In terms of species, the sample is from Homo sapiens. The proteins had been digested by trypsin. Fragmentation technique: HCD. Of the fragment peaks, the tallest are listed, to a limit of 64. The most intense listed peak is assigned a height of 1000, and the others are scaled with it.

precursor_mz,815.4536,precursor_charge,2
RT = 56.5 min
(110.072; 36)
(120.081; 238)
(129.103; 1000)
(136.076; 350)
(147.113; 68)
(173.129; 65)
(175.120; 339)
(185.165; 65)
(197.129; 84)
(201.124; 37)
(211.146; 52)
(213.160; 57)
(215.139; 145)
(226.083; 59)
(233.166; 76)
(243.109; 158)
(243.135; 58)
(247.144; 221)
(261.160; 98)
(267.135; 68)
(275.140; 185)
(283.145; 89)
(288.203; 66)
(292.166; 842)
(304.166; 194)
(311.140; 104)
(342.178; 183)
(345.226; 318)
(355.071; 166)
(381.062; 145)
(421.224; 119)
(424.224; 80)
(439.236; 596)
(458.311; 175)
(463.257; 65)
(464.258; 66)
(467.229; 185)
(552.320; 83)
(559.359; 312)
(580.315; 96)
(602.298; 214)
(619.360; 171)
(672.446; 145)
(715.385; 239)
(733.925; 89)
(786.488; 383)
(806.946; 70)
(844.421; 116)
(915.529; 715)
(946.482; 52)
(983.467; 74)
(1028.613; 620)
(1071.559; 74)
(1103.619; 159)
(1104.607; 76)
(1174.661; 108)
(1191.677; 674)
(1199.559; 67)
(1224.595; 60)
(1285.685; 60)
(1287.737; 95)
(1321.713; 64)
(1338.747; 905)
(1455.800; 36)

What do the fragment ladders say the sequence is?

Precursor m/z 815.4536, charge 2+, neutral mass 1628.893 Da.

y ladder from the C-terminus, baseline water + proton = 19.018:
y1 175.120: +156.102 = R
y2 288.203: +113.083 = L/I
y3 345.226: +57.023 = G
y4 458.311: +113.085 = L/I
y5 559.359: +101.048 = T
y6 672.446: +113.087 = L/I
y7 786.488: +114.042 = N
y8 915.529: +129.041 = E
y9 1028.613: +113.084 = L/I
y10 1191.677: +163.064 = Y
y11 1338.747: +147.070 = F
How far from the last y ion to MH+? 291.15 = perhaps K + Y (order unknown)

b-ion ladder, read starting at the N-terminus, from a single proton (1.007):
b2 292.166: +291.159 = perhaps K + Y (order unknown)
b3 439.236: +147.070 = F
b4 602.298: +163.062 = Y
b5 715.385: +113.087 = L/I
b6 844.421: +129.036 = E
b8 1071.559: +227.138 = perhaps A + R, or L/I + N, or Q + V (order unknown)
b10 1285.685: +214.126 = perhaps L/I + T (order unknown)
b12 1455.800: +170.115 = perhaps A + V, or G + L/I (order unknown)
Last b ion to MH+ minus water: 156.09 = R

That gives {291.159}FYLENLTLGLR; these steps do not settle the rest. Read L as L or I.

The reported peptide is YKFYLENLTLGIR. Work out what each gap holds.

- YK: calculated 291.158, observed 291.159
Its calculated mass is 1628.893 Da, and the precursor gives 1628.893.

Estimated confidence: confident, 99%
Ions assigned: 175.120 y1; 288.203 y2; 345.226 y3; 458.311 y4; 559.359 y5; 672.446 y6; 786.488 y7; 915.529 y8; 1028.613 y9; 1191.677 y10; 1338.747 y11; 733.925 y12²⁺; 292.166 b2; 439.236 b3; 602.298 b4; 715.385 b5; 844.421 b6; 1071.559 b8; 1285.685 b10; 1455.800 b12; 1174.661 y10-NH3; 1321.713 y11-NH3; 275.140 b2-NH3; 421.224 b3-H2O; 806.946 precursor-NH3²⁺; 197.129 internal-LT-H2O; 215.139 internal-LT; 243.135 internal-LE; 283.145 internal-FY-CO; 311.140 internal-FY; 424.224 internal-FYL; 552.320 internal-KFYL; 120.081 imm F; 136.076 imm Y